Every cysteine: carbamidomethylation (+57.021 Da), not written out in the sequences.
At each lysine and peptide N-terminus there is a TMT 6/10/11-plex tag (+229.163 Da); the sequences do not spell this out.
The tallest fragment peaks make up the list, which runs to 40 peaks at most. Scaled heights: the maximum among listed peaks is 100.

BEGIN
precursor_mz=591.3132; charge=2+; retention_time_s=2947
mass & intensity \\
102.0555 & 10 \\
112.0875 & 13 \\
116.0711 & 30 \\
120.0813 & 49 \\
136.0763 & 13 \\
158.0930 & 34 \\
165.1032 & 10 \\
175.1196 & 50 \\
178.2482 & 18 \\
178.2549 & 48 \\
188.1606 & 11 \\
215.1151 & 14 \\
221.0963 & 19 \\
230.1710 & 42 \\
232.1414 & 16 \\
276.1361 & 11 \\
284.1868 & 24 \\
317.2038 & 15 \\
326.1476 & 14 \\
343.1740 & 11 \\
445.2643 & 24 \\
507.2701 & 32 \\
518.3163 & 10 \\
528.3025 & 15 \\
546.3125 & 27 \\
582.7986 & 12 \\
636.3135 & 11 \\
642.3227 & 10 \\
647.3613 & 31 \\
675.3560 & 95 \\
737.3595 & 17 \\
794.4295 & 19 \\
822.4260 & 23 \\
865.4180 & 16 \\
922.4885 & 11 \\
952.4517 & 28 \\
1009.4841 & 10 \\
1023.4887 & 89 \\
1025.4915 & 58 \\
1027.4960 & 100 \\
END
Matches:
#1 SQTEFQGR (secure, 99%)
Modifications: only the fixed ones
Elemental formula: C47[13C]4H81N14[15N]O17
Matched intensity: 55%
Bonds covered: 7 of 7
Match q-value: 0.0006
Organism: Desulfitobacterium hafniense
Measured neutral mass: 1180.612 Da
Order not fixed by the main ion series: none
Assignments: 102.0555 immonium E, 112.0875 immonium R-NH3, 120.0813 immonium F, 158.0930 y1-NH3, 175.1196 y1, 215.1151 y2-NH3, 230.1710 cleaved tag, 232.1414 y2, 276.1361 internal-FQ, 317.2038 b1, 343.1740 y3-NH3, 445.2643 b2, 507.2701 y4, 518.3163 a3, 528.3025 b3-H2O, 546.3125 b3, 582.7986 p-NH3^2+, 636.3135 y5, 647.3613 a4, 675.3560 b4, 737.3595 y6, 794.4295 a5, 822.4260 b5, 865.4180 y7

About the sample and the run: This one is from Desulfitobacterium hafniense DCB-2. The sample: strain: DCB-2; material: cells; extract: OFF-Gel peptide fraction; fraction: 06. Protein cleavage by trypsin. For these measurements the instrument was Orbitrap Fusion Lumos and fragmentation was done by HCD.